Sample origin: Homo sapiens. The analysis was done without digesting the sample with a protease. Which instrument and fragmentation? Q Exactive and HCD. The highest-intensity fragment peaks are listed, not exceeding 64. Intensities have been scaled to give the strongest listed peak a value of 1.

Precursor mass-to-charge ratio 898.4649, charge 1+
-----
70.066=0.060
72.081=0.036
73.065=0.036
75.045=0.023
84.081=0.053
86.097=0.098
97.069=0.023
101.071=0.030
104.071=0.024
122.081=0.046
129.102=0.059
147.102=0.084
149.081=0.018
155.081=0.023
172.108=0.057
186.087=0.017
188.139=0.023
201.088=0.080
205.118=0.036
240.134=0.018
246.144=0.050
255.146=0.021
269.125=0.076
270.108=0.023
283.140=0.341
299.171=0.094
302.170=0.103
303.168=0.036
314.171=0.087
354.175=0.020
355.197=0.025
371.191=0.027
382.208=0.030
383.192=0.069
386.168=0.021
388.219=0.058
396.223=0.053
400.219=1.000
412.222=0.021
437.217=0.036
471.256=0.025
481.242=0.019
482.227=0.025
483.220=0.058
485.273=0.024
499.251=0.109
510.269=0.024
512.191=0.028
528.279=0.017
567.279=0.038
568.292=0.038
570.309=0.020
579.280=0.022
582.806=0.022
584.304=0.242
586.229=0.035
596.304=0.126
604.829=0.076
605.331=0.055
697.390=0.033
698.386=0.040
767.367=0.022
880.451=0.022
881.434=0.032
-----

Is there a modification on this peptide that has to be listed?
No.

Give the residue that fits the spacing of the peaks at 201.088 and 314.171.
Spacing 113.083 -> leucine or isoleucine (L/I), residue mass 113.084.

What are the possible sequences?
AELGQPGNL
Reliability: high

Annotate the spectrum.
- 70.066: immonium P
- 86.097: immonium L/I
- 101.071: immonium Q
- 155.081: PG internal
- 186.087: GQ internal
- 201.088: b2
- 246.144: y2
- 269.125: PGN internal
- 283.140: GQP internal
- 299.171: LGQ internal
- 303.168: y3
- 314.171: b3
- 371.191: b4
- 382.208: y4-18
- 383.192: y4-17
- 396.223: LGQP internal
- 400.219: y4
- 471.256: a5
- 481.242: b5-18
- 482.227: b5-17
- 499.251: b5
- 528.279: y5
- 579.280: b6-17
- 596.304: b6
- 698.386: y7
- 767.367: b8
- 880.451: parent-18
- 881.434: parent-17

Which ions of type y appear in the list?
y2, y3, y4, y5 and y7.